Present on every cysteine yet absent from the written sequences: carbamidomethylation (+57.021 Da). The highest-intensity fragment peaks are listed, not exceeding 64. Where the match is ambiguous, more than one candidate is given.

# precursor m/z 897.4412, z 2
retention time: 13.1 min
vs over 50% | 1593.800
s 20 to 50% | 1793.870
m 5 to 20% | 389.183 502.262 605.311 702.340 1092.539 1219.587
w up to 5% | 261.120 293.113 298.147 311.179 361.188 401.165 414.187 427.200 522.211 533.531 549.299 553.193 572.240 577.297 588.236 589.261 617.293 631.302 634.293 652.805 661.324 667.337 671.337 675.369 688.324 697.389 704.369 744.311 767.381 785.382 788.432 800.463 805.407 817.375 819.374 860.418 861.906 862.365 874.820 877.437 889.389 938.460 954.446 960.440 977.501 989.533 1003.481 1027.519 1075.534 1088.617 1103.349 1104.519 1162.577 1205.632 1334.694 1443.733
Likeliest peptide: AEPYQLDSVSVEDLTK
Probability: 99%
Runners-up: -
PTMs: none
Calculated mass: 1792.8731 Da
Error: -2.9 ppm
Bond coverage: 8 of 15
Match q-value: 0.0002
From protein: Testis expressed gene 16 (Tex16, F6Z198)
Protein positions: 220-235
Organism: Mus musculus
Observed mass: 1792.868 Da
Residues whose order the peaks leave open: A1-E2, P3-Y4, S8-V9, E12-K16
Annotation:
261.120	internal PY
389.183	internal PYQ
502.262	internal PYQL
572.240	b5-NH3
589.261	b5
605.311	y5
617.293	internal PYQLD
667.337	y12 2+
702.340	b6
704.369	y6
817.375	b7
977.501	y9
1003.481	b9
1075.534	y10-NH3
1092.539	y10
1205.632	y11
1593.800	y14
1793.870	prec

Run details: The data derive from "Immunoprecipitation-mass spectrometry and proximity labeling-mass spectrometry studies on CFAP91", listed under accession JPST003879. Material from Mus musculus was analysed. Sample conditions: method: nanoLC-MS/MS, timsTOF Pro. Proteins were digested with trypsin.